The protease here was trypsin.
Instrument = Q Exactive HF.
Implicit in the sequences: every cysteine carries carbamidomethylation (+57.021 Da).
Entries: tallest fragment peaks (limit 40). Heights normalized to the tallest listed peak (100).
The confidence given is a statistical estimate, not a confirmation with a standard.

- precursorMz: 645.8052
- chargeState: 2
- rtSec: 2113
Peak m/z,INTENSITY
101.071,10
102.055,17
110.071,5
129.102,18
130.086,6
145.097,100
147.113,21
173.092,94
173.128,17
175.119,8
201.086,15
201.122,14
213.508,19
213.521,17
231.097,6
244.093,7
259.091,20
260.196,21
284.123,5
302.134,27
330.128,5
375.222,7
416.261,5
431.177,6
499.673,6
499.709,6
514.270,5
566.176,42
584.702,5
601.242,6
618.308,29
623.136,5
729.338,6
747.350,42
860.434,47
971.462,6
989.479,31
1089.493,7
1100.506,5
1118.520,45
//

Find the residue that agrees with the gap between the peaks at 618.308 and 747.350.
Gap of 129.042 observed, consistent with residue mass 129.043 for glutamate (E).

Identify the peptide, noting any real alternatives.
TAEELENEDLK (confidence 99%)

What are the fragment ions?
102.06 = imm E, 129.10 = y1-H2O, 130.09 = y1-NH3, 145.10 = a2, 147.11 = y1, 173.09 = b2, 201.09 = internal AE, 231.10 = internal EE-CO, 244.09 = internal EN, 259.09 = internal EE, 260.20 = y2, 284.12 = b3-H2O, 302.13 = b3, 330.13 = internal AEE, 375.22 = y3, 431.18 = b4, 618.31 = y5, 729.34 = y6-H2O, 747.35 = y6, 860.43 = y7, 971.46 = y8-H2O, 989.48 = y8, 1100.51 = y9-H2O, 1118.52 = y9

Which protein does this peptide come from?
SEC14-like protein 1 (Sec14l1, A8Y5H7), residues 508 to 518.

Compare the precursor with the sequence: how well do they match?
The error is -2.2 ppm, given a calculated m/z of 645.8066.

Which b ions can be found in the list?
b2, b3 and b4.